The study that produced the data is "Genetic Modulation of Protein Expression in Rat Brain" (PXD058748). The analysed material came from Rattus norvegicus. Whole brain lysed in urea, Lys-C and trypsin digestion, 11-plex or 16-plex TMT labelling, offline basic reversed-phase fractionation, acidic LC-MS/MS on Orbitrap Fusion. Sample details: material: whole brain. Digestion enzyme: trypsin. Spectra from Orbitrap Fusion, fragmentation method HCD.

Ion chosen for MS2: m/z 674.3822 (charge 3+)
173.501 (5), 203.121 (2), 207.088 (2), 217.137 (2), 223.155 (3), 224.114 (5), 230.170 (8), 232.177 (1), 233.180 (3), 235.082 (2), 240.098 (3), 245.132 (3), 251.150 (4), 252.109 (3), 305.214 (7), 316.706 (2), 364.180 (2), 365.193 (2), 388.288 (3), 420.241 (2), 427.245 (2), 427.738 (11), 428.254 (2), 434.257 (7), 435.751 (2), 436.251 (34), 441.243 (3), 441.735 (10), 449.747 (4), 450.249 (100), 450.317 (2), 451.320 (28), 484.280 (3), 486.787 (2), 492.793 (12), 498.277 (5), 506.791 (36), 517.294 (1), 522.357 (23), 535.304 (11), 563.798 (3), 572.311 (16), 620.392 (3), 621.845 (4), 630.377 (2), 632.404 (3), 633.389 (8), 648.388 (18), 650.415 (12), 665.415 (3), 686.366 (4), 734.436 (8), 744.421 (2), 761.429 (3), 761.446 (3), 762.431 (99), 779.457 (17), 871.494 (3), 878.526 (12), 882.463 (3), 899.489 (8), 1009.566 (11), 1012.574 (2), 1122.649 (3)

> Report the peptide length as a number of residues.
Residues: 12.

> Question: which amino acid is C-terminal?
Residue: lysine (K).

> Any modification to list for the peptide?
Yes. What should be reported: a TMTpro tag on the N-terminus and a TMTpro tag on K12.

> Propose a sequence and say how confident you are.
[TMTpro]-ETLNHLMVEQAK[TMTpro], probability 99%

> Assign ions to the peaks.
  450.249 b5++
  762.431 b4
  506.791 b6++
  451.320 y1
  522.357 y2
  648.388 b3
  779.457 y4
  572.311 b7++
  650.415 y3
  878.526 y5
  1009.566 y6
  535.304 b2
  441.735 b5-NH3++
  899.489 b5
  633.389 y3-NH3
  734.436 a4
  434.257 b1
  305.214 cleaved tag
  498.277 b6-NH3++
  224.114 internal-NH-CO
  251.150 internal-HL
  686.366 b9++
  621.845 b8++
  245.132 internal-LM
  761.446 y4-H2O
  882.463 b5-NH3
  632.404 y3-H2O
  871.494 a5
  620.392 a3
  1122.649 y7
  441.243 b5-H2O++
  223.155 internal-HL-CO
  563.798 b7-NH3++
  252.109 internal-NH
  630.377 b3-H2O
  365.193 internal-LNH
  744.421 b4-H2O
  1012.574 b6
  217.137 internal-LM-CO
  517.294 b2-H2O

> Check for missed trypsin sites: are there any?
Zero.

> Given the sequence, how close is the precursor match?
The m/z should be 674.3830 in theory, so the error is -1.2 ppm.